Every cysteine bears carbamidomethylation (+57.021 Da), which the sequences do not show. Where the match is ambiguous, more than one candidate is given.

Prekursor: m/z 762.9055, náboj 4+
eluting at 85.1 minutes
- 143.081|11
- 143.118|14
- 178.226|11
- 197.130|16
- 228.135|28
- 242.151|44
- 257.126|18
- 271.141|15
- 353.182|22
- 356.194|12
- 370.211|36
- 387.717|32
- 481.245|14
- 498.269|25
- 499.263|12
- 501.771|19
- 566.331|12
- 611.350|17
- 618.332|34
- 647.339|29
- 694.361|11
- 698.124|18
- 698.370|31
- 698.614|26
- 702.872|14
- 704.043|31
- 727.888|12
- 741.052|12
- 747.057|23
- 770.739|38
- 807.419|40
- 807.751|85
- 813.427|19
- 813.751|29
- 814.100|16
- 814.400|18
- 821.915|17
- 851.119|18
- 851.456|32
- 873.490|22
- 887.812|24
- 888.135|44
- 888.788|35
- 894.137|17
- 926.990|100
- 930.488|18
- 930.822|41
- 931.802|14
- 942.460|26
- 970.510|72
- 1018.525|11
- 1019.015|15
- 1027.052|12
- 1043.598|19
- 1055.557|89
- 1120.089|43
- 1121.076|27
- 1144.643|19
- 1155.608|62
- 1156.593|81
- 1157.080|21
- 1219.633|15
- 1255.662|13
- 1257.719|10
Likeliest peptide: AAVQQLQAEGLSPLFHQLDIDDRQSIR
Confidence: firm
Calculated mass: 3047.5788 Da
Precursor mass error: +4.6 ppm
Bond coverage: 15 of 26
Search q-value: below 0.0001
Neutral mass: 3047.593 Da
Stretches of unproven order: P13-L14, H16-D19, I20-D21, D22-R27
Ion assignments: b2 at 143.081, internal-VQ at 228.135, b3 at 242.151, internal-QQ at 257.126, b4-NH3 at 353.182, internal-VQQ at 356.194, b4 at 370.211, y6²⁺ at 387.717, b5-NH3 at 481.245, b5 at 498.269, y12³⁺ at 499.263, y8²⁺ at 501.771, b6 at 611.350, y15³⁺ at 618.332, y16³⁺ at 647.339, y18³⁺ at 704.043, y19³⁺ at 747.057, y20³⁺ at 770.739, y21³⁺ at 813.427, y13²⁺ at 821.915, y22³⁺ at 851.119, y22³⁺ iso1 at 851.456, y15²⁺ at 926.990, y16²⁺ at 970.510, y17-NH3²⁺ at 1018.525, y17²⁺ at 1027.052, y18²⁺ at 1055.557, y19²⁺ at 1120.089, y20²⁺ at 1155.608, y21²⁺ at 1219.633
Likely also present: AAQVTIQSSGTFSTK (2+, m/z 763.40): b3 at 271.141, y8 at 814.400, y9 at 942.460, y11 at 1156.593, y12 at 1255.662

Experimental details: The protease here was trypsin. Instrument: Orbitrap Fusion Lumos, HCD.